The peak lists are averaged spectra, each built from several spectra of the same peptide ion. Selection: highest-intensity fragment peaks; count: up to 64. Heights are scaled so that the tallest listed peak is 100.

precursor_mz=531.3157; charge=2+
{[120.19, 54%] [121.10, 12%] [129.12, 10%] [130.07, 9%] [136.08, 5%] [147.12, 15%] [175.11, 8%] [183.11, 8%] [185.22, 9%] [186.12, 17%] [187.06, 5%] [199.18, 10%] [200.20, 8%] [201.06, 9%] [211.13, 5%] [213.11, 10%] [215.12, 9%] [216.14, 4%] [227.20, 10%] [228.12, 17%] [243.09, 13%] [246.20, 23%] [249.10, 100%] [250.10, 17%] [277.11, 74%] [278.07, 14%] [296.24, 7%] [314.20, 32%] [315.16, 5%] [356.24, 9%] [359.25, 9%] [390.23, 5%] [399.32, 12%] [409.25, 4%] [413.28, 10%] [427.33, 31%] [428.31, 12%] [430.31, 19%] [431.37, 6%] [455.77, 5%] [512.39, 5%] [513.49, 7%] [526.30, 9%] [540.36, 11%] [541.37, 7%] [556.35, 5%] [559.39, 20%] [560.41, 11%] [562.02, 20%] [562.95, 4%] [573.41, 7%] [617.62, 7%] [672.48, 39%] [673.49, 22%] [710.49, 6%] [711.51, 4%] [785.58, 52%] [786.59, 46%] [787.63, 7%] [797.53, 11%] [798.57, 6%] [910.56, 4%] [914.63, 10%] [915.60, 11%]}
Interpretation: FEILEAIVK (very strong, 99%)
Formula: C51H84N10O14; Theoretical neutral mass: 1060.6168 Da; Share of listed intensity explained: 45%
Annotated peaks: {"129.12": "y1-H2O", "147.12": "y1", "228.12": "y2-H2O", "246.20": "y2", "249.10": "a2", "277.11": "b2", "359.25": "y3", "390.23": "b3", "413.28": "y4-NH3", "430.31": "y4", "431.37": "y4 isotope", "559.39": "y5", "672.48": "y6", "673.49": "y6 isotope", "785.58": "y7", "914.63": "y8", "915.60": "b8"}

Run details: This sample is of Zea mays origin. Fragmentation was done with HCD. Low-resolution MS/MS; allow 0.5 m/z on fragment masses.